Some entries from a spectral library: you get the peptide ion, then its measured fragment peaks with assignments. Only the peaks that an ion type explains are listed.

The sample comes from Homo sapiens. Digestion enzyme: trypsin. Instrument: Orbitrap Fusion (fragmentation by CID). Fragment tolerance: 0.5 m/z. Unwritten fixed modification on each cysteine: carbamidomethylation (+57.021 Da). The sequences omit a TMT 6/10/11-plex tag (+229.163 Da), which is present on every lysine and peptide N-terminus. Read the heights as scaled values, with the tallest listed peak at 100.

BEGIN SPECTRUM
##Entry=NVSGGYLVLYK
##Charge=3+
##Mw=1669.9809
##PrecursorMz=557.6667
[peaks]
1. [539.40] 100 <y2+>
2. [510.40] 97 <b8++>
3. [432.72] 79 <y5++>
4. [648.50] 76 <b10++>
5. [376.32] 72 <y1+>
6. [567.07] 64 <b9++>
7. [461.09] 36 <b7++>
8. [652.45] 31 <y3+>
9. [920.59] 14 <b7+>
10. [530.45] 13 <b3+>
11. [653.52] 13 <y3+ iso1>
12. [751.48] 12 <y4+>
END SPECTRUM
Estimated confidence: 98%

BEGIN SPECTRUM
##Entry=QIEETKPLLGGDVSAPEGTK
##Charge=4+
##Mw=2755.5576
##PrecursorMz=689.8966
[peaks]
1. [999.25] 100 <b15++>
2. [760.49] 41 <y5+>
3. [380.84] 40 <y5++>
4. [594.45] 19 <b6++>
5. [742.39] 16 <y5-H2O+>
6. [920.16] 14 <b13++>
7. [761.40] 11 <y5+ iso1>
8. [870.67] 11 <b12++>
9. [756.07] 10 <b9++>
10. [642.92] 10 <b7++>
11. [376.33] 8 <y1+>
12. [534.42] 6 <y3+>
13. [477.35] 4 <y2+>
END SPECTRUM
Estimated confidence: 99%

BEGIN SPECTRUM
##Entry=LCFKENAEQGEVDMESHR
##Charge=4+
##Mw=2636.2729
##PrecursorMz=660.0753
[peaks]
1. [883.16] 100 <b11++>
2. [726.01] 85 <b8++>
3. [790.09] 62 <b9++>
4. [774.33] 57 <y6+>
5. [990.12] 50 <b13++>
6. [625.83] 41 <b6++>
7. [818.50] 36 <b10++>
8. [873.44] 34 <y7+>
9. [528.33] 22 <y4+>
10. [504.53] 22 <b4++>
11. [932.60] 20 <b12++>
12. [874.49] 19 <y7+ iso1>
13. [775.27] 18 <y6+ iso1>
14. [399.21] 18 <y3+>
15. [568.89] 18 <b5++>
16. [437.35] 17 <y7++>
17. [1059.50] 16 <y9+>
18. [981.30] 11 <b13-H2O++>
19. [822.06] 8 <b17+++>
20. [503.39] 8 <b2+>
21. [330.15] 7 <y5++>
22. [530.40] 7 <y9++>
23. [1060.49] 6 <y9+ iso1>
24. [387.77] 6 <y6++>
25. [1002.48] 6 <y8+>
26. [594.19] 5 <y10++>
END SPECTRUM
Estimated confidence: 99%